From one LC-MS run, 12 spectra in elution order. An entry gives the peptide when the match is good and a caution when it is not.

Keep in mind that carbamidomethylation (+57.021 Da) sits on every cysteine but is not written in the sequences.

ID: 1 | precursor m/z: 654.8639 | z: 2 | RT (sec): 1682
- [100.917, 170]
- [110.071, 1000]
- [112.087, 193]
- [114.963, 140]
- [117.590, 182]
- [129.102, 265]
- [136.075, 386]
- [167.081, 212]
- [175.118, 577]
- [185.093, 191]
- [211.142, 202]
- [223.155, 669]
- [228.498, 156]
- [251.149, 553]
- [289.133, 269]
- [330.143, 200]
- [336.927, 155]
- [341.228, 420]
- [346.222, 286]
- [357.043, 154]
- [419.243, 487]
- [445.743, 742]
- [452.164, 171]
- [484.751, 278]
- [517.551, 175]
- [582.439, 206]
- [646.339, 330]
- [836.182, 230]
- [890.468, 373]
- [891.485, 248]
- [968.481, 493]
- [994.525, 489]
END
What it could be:
* LARPLSHDLMR, 80%
Precursor neutral mass: 1307.713 Da
Peak labels:
| m/z | ion |
|---|---|
| 110.071 | H immonium |
| 112.087 | R-NH3 immonium |
| 175.118 | y1 |
| 211.142 | internal-PL |
| 289.133 | y2-NH3 |
| 341.228 | b3 |
| 419.243 | y3 |
| 445.743 | b8^2+ |
| 484.751 | y8^2+ |
| 646.339 | precursor-NH3^2+ |
| 890.468 | b8 |
| 968.481 | y8 |

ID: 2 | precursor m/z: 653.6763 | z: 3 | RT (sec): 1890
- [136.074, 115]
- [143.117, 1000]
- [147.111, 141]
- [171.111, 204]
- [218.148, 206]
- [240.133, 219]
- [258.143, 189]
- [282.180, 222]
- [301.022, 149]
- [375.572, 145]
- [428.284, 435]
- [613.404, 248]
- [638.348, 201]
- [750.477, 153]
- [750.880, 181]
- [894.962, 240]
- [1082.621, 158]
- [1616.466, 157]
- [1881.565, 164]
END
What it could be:
* GISAIENHSNWHGKPLAK, 90%
Precursor neutral mass: 1958.007 Da
Peak labels:
| m/z | ion |
|---|---|
| 143.117 | a2 |
| 147.111 | y1 |
| 171.111 | b2 |
| 218.148 | y2 |
| 240.133 | b3-H2O |
| 258.143 | b3 |
| 282.180 | internal-PLA |
| 428.284 | y4 |
| 613.404 | y6 |
| 894.962 | y16^2+ |

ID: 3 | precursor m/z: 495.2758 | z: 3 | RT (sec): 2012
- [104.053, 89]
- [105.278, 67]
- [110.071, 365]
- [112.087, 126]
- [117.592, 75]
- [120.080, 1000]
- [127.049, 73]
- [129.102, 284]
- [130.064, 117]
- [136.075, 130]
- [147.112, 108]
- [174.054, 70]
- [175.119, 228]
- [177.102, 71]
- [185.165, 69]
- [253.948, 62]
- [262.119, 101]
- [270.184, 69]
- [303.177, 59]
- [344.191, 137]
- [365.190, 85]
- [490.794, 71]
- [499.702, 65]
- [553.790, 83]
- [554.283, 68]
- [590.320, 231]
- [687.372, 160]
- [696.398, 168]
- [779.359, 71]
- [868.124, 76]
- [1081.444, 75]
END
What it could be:
* LSRPLETPSSLQR, 90%
Precursor neutral mass: 1482.806 Da
Peak labels:
| m/z | ion |
|---|---|
| 112.087 | R-NH3 immonium |
| 175.119 | y1 |
| 303.177 | y2 |
| 344.191 | y6^2+ |
| 590.320 | y5 |
| 687.372 | y6 |
| 696.398 | b6 |

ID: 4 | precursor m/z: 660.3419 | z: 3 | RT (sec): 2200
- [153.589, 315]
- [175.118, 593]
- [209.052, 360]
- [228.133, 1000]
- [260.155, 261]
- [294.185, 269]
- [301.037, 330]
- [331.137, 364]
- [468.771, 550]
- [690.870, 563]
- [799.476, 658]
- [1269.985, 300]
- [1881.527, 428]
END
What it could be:
* LNFSHGTQASHGAAIQAIR, 90%
Precursor neutral mass: 1978.004 Da
Peak labels:
| m/z | ion |
|---|---|
| 175.118 | y1 |
| 228.133 | b2 |
| 468.771 | y9^2+ |
| 690.870 | y14^2+ |
| 799.476 | y8 |

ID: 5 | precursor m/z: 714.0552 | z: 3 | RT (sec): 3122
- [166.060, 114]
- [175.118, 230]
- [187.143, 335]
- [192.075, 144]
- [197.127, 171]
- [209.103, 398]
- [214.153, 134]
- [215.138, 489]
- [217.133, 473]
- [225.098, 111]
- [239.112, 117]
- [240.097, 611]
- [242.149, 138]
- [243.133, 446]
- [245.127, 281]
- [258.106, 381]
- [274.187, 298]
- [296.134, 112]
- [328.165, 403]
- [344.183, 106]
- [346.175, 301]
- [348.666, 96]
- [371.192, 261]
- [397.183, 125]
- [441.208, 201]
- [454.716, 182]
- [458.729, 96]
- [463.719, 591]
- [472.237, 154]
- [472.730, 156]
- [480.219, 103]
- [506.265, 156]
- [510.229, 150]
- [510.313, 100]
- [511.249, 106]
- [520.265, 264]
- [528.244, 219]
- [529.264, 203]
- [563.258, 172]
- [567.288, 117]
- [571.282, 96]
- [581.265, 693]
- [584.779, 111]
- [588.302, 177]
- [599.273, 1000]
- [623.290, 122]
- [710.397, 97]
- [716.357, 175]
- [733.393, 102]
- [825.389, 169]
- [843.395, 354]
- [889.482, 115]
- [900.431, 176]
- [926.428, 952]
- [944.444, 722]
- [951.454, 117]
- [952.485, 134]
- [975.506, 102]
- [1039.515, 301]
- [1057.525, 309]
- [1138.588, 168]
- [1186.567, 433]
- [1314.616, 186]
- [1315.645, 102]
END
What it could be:
* AHPQTVVVGLSVNQAEHVVR, 85%
Precursor neutral mass: 2139.144 Da
Peak labels:
| m/z | ion |
|---|---|
| 175.118 | y1 |
| 209.103 | b2 |
| 274.187 | y2 |
| 510.313 | y4 |
| 710.397 | y6 |
| 716.357 | b7-NH3 |
| 733.393 | b7 |
| 889.482 | b9 |
| 952.485 | y8 |
| 1138.588 | y10 |

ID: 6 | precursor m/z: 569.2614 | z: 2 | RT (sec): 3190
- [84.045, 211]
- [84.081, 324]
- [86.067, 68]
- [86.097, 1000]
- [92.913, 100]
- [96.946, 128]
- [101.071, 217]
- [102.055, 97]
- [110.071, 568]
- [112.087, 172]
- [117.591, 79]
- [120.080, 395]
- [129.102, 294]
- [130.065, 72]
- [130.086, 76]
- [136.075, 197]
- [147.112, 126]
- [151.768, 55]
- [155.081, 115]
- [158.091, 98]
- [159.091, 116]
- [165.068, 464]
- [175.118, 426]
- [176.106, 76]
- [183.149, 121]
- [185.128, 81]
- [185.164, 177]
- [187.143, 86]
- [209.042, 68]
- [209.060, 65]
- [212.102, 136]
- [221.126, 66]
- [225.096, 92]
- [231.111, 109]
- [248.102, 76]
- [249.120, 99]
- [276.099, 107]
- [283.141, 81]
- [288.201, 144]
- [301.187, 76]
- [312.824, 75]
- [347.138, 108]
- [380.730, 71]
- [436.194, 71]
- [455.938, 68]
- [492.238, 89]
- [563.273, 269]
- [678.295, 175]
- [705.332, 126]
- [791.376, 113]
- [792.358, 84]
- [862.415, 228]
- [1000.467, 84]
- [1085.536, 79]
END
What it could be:
* M(+15.99)QALDAWMR, 99%
Precursor neutral mass: 1136.508 Da
Peak labels:
| m/z | ion |
|---|---|
| 84.045 | Q-NH3 immonium |
| 86.097 | L/I immonium |
| 101.071 | Q immonium |
| 112.087 | R-NH3 immonium |
| 158.091 | y1-NH3 |
| 159.091 | W immonium |
| 175.118 | y1 |
| 212.102 | b2-CH4SO |
| 248.102 | a2 |
| 276.099 | b2 |
| 347.138 | b3 |
| 492.238 | y3 |
| 563.273 | y4 |
| 678.295 | y5 |
| 791.376 | y6 |
| 862.415 | y7 |

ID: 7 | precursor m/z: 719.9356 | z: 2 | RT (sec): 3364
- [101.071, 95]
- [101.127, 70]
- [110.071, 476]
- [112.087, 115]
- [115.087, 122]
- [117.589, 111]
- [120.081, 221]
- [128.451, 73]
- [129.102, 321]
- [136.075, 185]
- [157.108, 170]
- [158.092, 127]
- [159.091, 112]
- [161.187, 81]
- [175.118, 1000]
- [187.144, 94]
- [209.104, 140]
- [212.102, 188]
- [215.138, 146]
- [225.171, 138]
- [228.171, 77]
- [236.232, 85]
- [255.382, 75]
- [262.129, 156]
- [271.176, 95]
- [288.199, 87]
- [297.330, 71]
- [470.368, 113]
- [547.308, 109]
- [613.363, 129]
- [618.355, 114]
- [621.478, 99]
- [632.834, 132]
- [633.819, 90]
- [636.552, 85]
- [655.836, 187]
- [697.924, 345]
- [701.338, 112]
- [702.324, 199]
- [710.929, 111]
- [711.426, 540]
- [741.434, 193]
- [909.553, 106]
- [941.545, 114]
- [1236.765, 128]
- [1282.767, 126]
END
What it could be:
* RLTIEQPVLTLR, 90%
Precursor neutral mass: 1437.857 Da
Peak labels:
| m/z | ion |
|---|---|
| 101.071 | Q immonium |
| 112.087 | R-NH3 immonium |
| 157.108 | y1-H2O |
| 158.092 | y1-NH3 |
| 175.118 | y1 |
| 271.176 | y2-NH3 |
| 288.199 | y2 |
| 613.363 | b5 |
| 710.929 | precursor-H2O^2+ |
| 711.426 | precursor-NH3^2+ |
| 1282.767 | y11 |

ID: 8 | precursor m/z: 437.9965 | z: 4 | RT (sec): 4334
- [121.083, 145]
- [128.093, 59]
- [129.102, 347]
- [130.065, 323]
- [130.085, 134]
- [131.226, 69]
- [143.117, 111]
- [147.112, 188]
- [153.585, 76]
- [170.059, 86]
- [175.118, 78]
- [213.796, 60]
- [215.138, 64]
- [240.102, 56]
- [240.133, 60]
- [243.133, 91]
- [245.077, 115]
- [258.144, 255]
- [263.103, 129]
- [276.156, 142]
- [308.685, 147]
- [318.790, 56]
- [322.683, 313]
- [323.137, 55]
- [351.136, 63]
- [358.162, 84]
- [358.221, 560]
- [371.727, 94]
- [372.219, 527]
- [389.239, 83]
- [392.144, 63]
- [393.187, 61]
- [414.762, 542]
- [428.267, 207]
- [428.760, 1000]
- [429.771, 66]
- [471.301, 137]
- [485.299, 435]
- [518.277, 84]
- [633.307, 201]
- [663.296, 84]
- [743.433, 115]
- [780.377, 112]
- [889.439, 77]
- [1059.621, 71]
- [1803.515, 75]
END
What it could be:
* RRPFSVILFDEIEK, 99%
Precursor neutral mass: 1747.957 Da
Peak labels:
| m/z | ion |
|---|---|
| 129.102 | y1-H2O |
| 130.085 | y1-NH3 |
| 147.112 | y1 |
| 215.138 | internal-EI-CO |
| 243.133 | internal-EI |
| 245.077 | internal-DE |
| 258.144 | y2-H2O |
| 263.103 | internal-FD |
| 276.156 | y2 |
| 322.683 | b5^2+ |
| 358.162 | internal-DEI |
| 372.219 | b6^2+ |
| 389.239 | y3 |
| 392.144 | internal-FDE |
| 428.760 | b7^2+ |
| 485.299 | b8^2+ |
| 518.277 | y4 |
| 633.307 | y5 |
| 743.433 | b6 |
| 780.377 | y6 |

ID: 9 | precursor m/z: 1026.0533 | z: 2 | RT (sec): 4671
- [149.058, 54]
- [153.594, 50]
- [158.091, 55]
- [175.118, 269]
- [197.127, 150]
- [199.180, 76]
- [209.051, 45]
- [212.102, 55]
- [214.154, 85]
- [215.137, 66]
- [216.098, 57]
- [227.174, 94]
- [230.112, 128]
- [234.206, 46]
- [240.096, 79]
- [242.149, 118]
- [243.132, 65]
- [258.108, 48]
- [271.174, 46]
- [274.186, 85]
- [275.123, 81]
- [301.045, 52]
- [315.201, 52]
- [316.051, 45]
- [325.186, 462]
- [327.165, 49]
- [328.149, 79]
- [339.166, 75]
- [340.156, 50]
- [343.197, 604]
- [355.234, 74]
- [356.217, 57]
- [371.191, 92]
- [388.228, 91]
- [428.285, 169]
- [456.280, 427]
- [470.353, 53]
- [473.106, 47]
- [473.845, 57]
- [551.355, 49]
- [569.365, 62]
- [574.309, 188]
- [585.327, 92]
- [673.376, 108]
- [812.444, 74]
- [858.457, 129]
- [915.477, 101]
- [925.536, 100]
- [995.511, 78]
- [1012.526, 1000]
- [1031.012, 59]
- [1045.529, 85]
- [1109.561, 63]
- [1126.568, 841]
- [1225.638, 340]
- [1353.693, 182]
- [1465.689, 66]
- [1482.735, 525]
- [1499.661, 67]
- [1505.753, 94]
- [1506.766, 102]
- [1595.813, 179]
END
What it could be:
* ITQLIEQVNPGGQVWNVR, 99%
Precursor neutral mass: 2050.092 Da
Peak labels:
| m/z | ion |
|---|---|
| 158.091 | y1-NH3 |
| 175.118 | y1 |
| 197.127 | b2-H2O |
| 199.180 | internal-LI-CO |
| 212.102 | internal-NP |
| 214.154 | internal-QL-CO |
| 215.137 | b2 |
| 227.174 | internal-LI |
| 230.112 | internal-TQ |
| 240.096 | internal-EQ-H2O |
| 242.149 | internal-QL |
| 243.132 | internal-IE |
| 258.108 | internal-EQ |
| 274.186 | y2 |
| 315.201 | a3 |
| 325.186 | b3-H2O |
| 343.197 | b3 |
| 355.234 | internal-QLI |
| 356.217 | internal-LIE |
| 371.191 | internal-IEQ |
| 388.228 | y3 |
| 428.285 | a4 |
| 456.280 | b4 |
| 551.355 | b5-H2O |
| 569.365 | b5 |
| 574.309 | y4 |
| 673.376 | y5 |
| 858.457 | y7 |
| 915.477 | y8 |
| 925.536 | b8 |
| 995.511 | y9-NH3 |
| 1012.526 | y9 |
| 1126.568 | y10 |
| 1225.638 | y11 |
| 1353.693 | y12 |
| 1482.735 | y13 |
| 1595.813 | y14 |

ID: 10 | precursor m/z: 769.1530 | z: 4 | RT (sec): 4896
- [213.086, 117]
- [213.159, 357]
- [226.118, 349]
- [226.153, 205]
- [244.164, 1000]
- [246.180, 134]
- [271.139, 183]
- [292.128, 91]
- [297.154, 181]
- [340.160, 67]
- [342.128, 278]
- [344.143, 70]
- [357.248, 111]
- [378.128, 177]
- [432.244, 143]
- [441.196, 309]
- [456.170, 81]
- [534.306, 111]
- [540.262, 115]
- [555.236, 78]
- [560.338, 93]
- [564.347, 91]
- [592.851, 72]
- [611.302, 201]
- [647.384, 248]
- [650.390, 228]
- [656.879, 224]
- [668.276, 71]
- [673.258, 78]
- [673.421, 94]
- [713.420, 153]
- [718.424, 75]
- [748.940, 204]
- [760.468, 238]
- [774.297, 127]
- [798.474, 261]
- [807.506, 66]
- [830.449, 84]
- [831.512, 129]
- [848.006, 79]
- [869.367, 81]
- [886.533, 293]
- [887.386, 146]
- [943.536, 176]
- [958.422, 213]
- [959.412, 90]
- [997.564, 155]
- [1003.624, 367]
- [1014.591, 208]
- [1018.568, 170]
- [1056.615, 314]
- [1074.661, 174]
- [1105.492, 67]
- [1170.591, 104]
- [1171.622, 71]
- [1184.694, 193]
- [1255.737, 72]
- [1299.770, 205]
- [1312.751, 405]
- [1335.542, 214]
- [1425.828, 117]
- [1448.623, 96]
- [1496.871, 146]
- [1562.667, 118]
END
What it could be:
* VIYQDEHTLAFDDINPQAPVHSLIIPK, 90%
Precursor neutral mass: 3072.583 Da
Peak labels:
| m/z | ion |
|---|---|
| 213.159 | b2 |
| 226.153 | y2-H2O |
| 244.164 | y2 |
| 297.154 | internal-PQA |
| 340.160 | internal-NPQ |
| 344.143 | internal-DDI |
| 357.248 | y3 |
| 378.128 | internal-FDD |
| 647.384 | internal-PVHSLI |
| 650.390 | y12^2+ |
| 807.506 | y7 |
| 1003.624 | y9 |
| 1074.661 | y10 |
| 1299.770 | y12 |

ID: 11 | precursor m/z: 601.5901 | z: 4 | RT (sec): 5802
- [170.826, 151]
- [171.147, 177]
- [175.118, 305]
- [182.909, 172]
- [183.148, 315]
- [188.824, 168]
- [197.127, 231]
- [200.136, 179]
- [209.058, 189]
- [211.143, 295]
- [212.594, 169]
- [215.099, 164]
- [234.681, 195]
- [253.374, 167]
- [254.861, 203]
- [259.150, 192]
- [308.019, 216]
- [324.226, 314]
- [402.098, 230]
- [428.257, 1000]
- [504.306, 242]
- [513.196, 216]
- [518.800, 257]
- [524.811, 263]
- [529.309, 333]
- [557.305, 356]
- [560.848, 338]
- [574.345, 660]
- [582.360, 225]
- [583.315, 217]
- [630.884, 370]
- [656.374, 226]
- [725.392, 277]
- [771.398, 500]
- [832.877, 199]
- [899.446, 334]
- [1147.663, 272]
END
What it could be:
* RLKPDDVPLLIMLQDVEPVGR, 90%
Precursor neutral mass: 2402.331 Da
Peak labels:
| m/z | ion |
|---|---|
| 175.118 | y1 |
| 183.148 | internal-PL-CO |
| 197.127 | internal-VP |
| 211.143 | internal-PL |
| 324.226 | internal-PLL |
| 428.257 | y4 |
| 557.305 | y5 |
| 574.345 | b10^2+ |
| 630.884 | b11^2+ |
| 656.374 | y6 |
| 725.392 | b6 |
| 771.398 | y7 |
| 899.446 | y8 |
| 1147.663 | b10 |

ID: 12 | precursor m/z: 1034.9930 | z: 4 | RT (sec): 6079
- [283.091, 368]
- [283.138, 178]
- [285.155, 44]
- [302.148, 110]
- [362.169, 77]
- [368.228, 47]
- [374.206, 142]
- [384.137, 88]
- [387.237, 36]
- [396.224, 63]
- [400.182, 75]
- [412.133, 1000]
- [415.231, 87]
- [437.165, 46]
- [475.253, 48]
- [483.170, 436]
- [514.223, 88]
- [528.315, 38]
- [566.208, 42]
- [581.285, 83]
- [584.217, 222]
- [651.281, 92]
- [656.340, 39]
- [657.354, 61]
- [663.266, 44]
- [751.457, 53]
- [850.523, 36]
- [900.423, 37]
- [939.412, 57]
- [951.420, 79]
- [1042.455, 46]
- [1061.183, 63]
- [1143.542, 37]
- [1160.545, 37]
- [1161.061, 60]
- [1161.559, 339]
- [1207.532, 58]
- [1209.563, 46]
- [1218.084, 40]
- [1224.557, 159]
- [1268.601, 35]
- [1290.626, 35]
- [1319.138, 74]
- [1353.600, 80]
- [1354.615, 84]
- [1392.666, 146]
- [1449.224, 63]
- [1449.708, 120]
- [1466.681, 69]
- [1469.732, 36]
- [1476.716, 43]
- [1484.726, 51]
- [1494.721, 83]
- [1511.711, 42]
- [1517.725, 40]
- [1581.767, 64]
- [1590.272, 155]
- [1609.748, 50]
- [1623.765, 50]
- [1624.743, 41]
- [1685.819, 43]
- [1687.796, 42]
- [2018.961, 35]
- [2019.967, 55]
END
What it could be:
* EGPEATPYLPNAIFTTNPFVRPDDYGIPITAQHHDDK, 90%
Precursor neutral mass: 4135.943 Da
Peak labels:
| m/z | ion |
|---|---|
| 283.138 | internal-PNA |
| 362.169 | internal-TPY |
| 374.206 | internal-PYL |
| 396.224 | internal-LPNA |
| 475.253 | internal-TPYL |
| 514.223 | y4 |
| 581.285 | y10^2+ |
| 651.281 | y5 |
| 656.340 | internal-PYLPNA |
| 951.420 | y8 |
| 1143.542 | y10-H2O |
| 1161.061 | y20^2+ |
| 1161.559 | y10 |
| 1209.563 | y21-NH3^2+ |
| 1218.084 | y21^2+ |
| 1268.601 | y22^2+ |
| 1319.138 | y23^2+ |
| 1392.666 | y24^2+ |
| 1449.224 | y25^2+ |
| 1476.716 | y13-H2O |
| 1484.726 | y26^2+ |
| 1494.721 | y13 |
| 1581.767 | y28-NH3^2+ |
| 1590.272 | y28^2+ |
| 1609.748 | y14 |
| 1685.819 | b16-NH3 |

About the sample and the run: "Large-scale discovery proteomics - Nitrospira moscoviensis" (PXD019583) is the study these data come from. The sample was taken from Nitrospira moscoviensis. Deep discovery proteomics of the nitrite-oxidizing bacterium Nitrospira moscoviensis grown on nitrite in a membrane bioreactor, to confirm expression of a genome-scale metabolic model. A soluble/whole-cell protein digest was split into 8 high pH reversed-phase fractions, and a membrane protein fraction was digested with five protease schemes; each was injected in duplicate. Recorded for this sample: run type: fraction series; strain: M-1; genome: NZ_CP011801.1; material: cells; medium: NOB mineral salts medium with nitrite; setting: membrane bioreactor, steady state; extract: soluble protein fraction, high pH reversed-phase fractionated; fraction: high pH fraction 6. Proteins were digested with trypsin. The data come from Q Exactive.